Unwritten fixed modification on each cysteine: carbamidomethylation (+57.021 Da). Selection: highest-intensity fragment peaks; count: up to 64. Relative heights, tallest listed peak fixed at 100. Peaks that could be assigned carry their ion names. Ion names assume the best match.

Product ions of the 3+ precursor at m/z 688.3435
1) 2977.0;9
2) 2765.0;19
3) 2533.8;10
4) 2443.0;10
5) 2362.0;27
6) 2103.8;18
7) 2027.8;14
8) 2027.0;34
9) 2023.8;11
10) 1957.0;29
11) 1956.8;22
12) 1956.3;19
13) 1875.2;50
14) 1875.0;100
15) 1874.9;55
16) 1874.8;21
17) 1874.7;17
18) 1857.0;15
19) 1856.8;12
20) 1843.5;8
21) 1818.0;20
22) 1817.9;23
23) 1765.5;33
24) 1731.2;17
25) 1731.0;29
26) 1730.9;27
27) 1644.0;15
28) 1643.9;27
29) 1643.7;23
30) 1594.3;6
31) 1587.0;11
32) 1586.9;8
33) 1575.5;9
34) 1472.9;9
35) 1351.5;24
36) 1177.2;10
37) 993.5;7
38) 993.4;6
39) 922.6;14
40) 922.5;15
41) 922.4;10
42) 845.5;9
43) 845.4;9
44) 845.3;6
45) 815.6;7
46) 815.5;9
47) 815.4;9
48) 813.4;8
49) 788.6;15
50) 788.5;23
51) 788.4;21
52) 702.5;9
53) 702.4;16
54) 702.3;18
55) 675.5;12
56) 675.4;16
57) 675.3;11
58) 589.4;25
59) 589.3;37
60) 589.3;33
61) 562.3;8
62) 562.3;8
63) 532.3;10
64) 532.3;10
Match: no reliable match
Measured neutral mass: 2062.009 Da

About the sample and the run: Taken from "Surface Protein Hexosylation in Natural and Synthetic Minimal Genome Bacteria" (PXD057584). Species listed for the study: Mycoplasmoides genitalium G37 and Mycoplasma mycoides subsp. capri str. GM12. Recorded for this sample: strain: JCVI-Syn3A; material: membrane-enriched cell fraction; genotype: synthetic minimal genome; medium: SP4 medium with 3 mg/mL maltose; time: stationary phase; extract: trypsin/Lys-C digest, C18 cleanup. Enzyme: trypsin. Instrument | LTQ Orbitrap Velos Pro. MS2 resolution: low (0.5 m/z tolerance).